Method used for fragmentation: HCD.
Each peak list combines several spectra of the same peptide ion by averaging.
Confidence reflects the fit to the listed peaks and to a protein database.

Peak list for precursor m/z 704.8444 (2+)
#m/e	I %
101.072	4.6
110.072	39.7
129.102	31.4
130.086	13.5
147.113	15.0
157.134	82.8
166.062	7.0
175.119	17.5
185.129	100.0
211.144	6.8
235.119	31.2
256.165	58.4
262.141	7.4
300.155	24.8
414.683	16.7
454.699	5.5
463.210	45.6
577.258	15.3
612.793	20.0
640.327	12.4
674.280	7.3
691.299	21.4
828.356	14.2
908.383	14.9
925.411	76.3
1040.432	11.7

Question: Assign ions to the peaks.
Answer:
185.129  b2
157.134  a2
925.411  y8
256.165  b3
463.210  y8++
110.072  immonium H
129.102  y1-H2O
235.119  int. PH
300.155  int. ALD
691.299  y6
414.683  y7++
577.258  y5
147.113  y1
908.383  y8-NH3
828.356  y7
130.086  y1-NH3
1040.432  y9
262.141  y2
674.280  y6-NH3
454.699  y8-NH3++

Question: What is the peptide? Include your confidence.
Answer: ALALDPHNSNNDK (prob. 0.99)